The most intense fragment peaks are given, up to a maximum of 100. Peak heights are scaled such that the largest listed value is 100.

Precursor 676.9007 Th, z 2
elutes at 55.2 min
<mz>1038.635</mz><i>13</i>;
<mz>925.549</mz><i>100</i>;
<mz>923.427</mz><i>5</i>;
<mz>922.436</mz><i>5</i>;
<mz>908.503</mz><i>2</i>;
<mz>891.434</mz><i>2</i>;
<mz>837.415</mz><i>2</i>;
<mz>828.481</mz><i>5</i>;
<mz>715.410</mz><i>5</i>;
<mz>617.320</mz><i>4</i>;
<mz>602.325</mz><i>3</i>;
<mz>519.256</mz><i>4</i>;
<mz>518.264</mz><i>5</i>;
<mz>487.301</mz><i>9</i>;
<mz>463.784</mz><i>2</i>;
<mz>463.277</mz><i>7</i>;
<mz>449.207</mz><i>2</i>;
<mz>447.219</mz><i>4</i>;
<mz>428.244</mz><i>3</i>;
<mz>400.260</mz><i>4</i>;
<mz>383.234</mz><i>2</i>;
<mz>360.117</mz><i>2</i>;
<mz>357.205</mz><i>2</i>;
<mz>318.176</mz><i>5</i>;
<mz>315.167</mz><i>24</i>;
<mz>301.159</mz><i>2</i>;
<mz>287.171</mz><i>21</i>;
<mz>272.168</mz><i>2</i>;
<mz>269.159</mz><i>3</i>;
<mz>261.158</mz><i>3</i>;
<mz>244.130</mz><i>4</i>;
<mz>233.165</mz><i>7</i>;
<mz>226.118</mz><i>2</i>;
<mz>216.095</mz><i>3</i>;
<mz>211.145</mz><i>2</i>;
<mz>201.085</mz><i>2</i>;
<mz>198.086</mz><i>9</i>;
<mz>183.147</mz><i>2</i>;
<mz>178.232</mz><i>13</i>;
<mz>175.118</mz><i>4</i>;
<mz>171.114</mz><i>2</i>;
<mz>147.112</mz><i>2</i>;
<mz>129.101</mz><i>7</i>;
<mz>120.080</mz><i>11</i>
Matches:
#1 ASGVIPLLDLAQR (confidence 99%)
Precursor error: +3.3 ppm | Matched intensity: 67% | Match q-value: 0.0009 | Precursor neutral mass: 1351.787 Da
Assigned peaks: 175.118: y(1) | 198.086: b(3)-H2O | 211.145: internal IP | 216.095: b(3) | 226.118: internal SGV-H2O | 244.130: internal SGV | 287.171: a(4) | 315.167: b(4) | 428.244: b(5) | 463.277: y(8)++ | 487.301: y(4) | 602.325: y(5) | 715.410: y(6) | 828.481: y(7) | 908.503: y(8)-NH3 | 925.549: y(8) | 1038.635: y(9)

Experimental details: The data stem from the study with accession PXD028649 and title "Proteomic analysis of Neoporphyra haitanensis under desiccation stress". The specimen is from Pyropia haitanensis. Conditions of this sample: material: thalli; treatment: hydrated (control). Cleaved with trypsin. The spectra come from Orbitrap Fusion Lumos, and fragmentation was by HCD.